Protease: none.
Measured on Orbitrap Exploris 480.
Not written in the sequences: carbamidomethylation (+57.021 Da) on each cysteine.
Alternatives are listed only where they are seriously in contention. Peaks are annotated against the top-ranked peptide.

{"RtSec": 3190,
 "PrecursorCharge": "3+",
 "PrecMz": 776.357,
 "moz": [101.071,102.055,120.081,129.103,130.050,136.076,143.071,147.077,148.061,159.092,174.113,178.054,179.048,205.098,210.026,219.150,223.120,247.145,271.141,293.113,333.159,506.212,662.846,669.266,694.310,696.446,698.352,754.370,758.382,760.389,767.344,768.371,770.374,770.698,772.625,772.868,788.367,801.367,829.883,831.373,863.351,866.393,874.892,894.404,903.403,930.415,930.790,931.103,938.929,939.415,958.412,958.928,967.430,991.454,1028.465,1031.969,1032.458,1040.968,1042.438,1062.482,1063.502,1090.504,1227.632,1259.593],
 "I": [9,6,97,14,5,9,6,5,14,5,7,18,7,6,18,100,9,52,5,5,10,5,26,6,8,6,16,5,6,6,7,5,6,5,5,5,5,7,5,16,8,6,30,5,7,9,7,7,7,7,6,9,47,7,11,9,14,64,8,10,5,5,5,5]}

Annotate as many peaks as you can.
y1 = 148.06, y5 = 506.21, y6 = 669.27, y8 = 863.35, y9 = 991.45, y10 = 1062.48, y14²⁺ = 767.34, y16²⁺ = 831.37, y17²⁺ = 874.89, y18²⁺ = 938.93, y19²⁺ = 967.43, y20²⁺ = 1040.97, y20³⁺ = 694.31, b2 = 247.15, b21²⁺ = 1090.50, y1-H2O = 130.05, y18-NH3²⁺ = 930.42, y19-H2O²⁺ = 958.41, y19-NH3²⁺ = 958.93, y20-H2O²⁺ = 1031.97, y20-NH3²⁺ = 1032.46, a2 = 219.15, internal FG = 205.10, internal FGQ = 333.16, imm. Q = 101.07, imm. E = 102.06, imm. F = 120.08, imm. Y = 136.08, imm. W = 159.09

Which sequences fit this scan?
1. FVFGQSGAGNNWAKGHYTEGAE	near certain